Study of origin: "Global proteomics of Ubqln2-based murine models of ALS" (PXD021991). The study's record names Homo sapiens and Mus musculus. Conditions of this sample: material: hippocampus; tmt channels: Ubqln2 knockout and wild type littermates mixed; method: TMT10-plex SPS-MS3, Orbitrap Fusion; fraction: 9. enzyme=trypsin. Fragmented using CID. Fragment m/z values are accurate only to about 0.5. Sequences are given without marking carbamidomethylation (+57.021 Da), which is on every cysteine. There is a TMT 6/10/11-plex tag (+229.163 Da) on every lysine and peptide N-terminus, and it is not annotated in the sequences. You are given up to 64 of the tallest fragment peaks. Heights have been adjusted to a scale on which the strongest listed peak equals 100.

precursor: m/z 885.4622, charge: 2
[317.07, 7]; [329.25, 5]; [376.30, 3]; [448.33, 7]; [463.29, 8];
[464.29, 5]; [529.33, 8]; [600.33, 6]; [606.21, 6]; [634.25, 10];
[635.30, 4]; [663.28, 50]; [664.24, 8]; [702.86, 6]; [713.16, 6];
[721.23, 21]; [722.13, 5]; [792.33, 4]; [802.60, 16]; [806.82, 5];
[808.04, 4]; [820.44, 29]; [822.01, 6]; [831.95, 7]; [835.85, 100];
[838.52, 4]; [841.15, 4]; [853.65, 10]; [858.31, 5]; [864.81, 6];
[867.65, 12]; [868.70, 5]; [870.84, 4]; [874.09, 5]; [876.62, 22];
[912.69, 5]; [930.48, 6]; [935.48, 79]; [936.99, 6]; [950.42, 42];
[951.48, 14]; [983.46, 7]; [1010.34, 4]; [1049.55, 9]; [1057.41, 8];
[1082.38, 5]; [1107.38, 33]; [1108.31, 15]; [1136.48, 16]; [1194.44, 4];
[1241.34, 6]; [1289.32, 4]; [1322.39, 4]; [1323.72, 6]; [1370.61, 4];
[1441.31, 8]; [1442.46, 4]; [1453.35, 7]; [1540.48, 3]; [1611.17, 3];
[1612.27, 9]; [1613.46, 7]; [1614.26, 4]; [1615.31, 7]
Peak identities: y(1) +K 376.30 | y(2) +S 463.29 | y(4) +SI 663.28 | y(6) +GD 835.85 | y(7) +N[Deamidated] 950.42 | y(8) +V 1049.55 | y(9) +S 1136.48 | b(1) +S 317.07 | b(2) +M 448.33 | b(3) +W 634.25 | b(4) +S 721.23 | b(5) +V 820.44 | b(6) +N[Deamidated] 935.48 | b(8) +GD 1107.38 | b(9) +S 1194.44 | a(3) 606.21 | a(5) 792.33 | prec-H2O(2+) 876.62 | b(3) iso1 635.30 | y(4) iso1 664.24 | b(4) iso1 722.13 | y(7) iso1 951.48 | b(8) iso1 1108.31
Call: SMWSVN[Deamidated]GDSISK
Posterior probability: 99%
Elemental formula: C71[13C]8H126N16[15N]2O25S
Monoisotopic mass: 1768.9071 Da
Precursor error: +1.5 ppm
Backbone bonds with an ion: 10 of 11
Measured neutral mass: 1768.910 Da
Stretches of unproven order: G7-D8